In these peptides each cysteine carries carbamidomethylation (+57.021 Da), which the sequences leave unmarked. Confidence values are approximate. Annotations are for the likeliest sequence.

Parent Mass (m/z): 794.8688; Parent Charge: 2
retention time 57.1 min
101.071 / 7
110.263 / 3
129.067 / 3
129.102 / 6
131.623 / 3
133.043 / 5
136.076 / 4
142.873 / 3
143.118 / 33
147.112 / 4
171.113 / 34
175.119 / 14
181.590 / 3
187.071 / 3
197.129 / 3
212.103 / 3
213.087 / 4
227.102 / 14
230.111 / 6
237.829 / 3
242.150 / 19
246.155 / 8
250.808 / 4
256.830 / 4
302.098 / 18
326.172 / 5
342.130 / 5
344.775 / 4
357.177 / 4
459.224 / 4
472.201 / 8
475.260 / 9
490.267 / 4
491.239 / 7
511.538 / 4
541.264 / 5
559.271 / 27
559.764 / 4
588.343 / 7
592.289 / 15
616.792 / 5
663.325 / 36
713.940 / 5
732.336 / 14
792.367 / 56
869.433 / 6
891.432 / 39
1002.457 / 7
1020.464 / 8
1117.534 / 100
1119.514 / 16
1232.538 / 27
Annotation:
143.118 → a2
171.113 → b2
175.119 → y1
187.071 → internal AD
213.087 → internal DP
227.102 → internal PE
242.150 → b3
246.155 → y2
302.098 → internal ADD
326.172 → internal PEV
342.130 → internal DPE
357.177 → b4
472.201 → b5
491.239 → y4
559.271 → y10++
592.289 → y5
616.792 → y11++
663.325 → y6
792.367 → y7
891.432 → y8
1002.457 → y9-H2O
1020.464 → y9
1117.534 → y10
1232.538 → y11
Candidates:
- GLADDPEVEATNMAR [99%]
PTMs: none
Chemical formula: C64H105N19O26S
Calculated mass: 1587.7199 Da
Explained intensity: 77%
Precursor neutral mass: 1587.723 Da

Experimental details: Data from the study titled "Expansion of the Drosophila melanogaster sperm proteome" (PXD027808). The sample comes from Drosophila melanogaster. Recorded for this sample: strain: w1118; material: sperm from seminal vesicles; time: 7 days old; medium: cornmeal medium. Proteins were subjected to digestion with trypsin. The measurements were made on Q Exactive.